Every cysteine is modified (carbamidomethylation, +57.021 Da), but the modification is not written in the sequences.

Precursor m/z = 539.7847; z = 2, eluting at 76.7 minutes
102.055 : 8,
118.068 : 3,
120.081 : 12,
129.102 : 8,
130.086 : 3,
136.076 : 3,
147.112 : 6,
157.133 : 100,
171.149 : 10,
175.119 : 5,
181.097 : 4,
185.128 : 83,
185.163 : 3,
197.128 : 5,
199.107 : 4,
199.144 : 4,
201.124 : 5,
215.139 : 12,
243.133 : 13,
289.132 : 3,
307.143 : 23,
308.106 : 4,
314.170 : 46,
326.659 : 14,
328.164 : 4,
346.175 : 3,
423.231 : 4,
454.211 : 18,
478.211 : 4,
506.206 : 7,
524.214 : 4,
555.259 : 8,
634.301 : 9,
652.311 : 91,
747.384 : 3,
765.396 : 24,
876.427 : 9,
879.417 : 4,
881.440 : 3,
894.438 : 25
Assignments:
m/z 147.112: y1 +K
m/z 307.143: y2 +C
m/z 454.211: y3 +F
m/z 555.259: y4 +T
m/z 652.311: y5 +P
m/z 326.659: y5 2+
m/z 765.396: y6 +L
m/z 894.438: y7 +E
m/z 185.128: b2 +AL
m/z 314.170: b3 +E
m/z 129.102: y1-H2O
m/z 130.086: y1-NH3
m/z 289.132: y2-H2O
m/z 634.301: y5-H2O
m/z 747.384: y6-H2O
m/z 876.427: y7-H2O
m/z 157.133: a2
m/z 181.097: int. PT-H2O
m/z 199.107: int. PT
m/z 215.139: int. LE-CO
m/z 243.133: int. LE
m/z 308.106: int. FC
m/z 328.164: int. PTF-H2O
m/z 346.175: int. PTF
m/z 506.206: int. PTFC
m/z 102.055: Imm-E
m/z 120.081: Imm-F
Call: ALELPTFCK, 99%
Molecular formula: C49H79N11O14S
Precursor mass error: +1.8 ppm
Intensity explained: 90%
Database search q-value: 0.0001
Protein match: Bifunctional inhibitor/plant lipid transfer protein/seed storage helical domain-containing protein (AXG93_2637s1090, A0A176VFA5)
Species: Marchantia polymorpha
Residues the ladder does not order: A1-L2

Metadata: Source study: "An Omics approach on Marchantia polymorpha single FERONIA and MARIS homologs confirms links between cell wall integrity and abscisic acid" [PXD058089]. The sample analysed here came from Marchantia polymorpha. Sample details: run type: fraction series; material: thallus with rhizoids; pooled conditions: Tak-1, Tak-2, Mpfer-1, Mpmri-1; extract: strong cation exchange fractionation; fraction: SCX fraction 7. Proteolytic enzyme: trypsin. Note that the data were acquired on Q Exactive Plus with HCD fragmentation.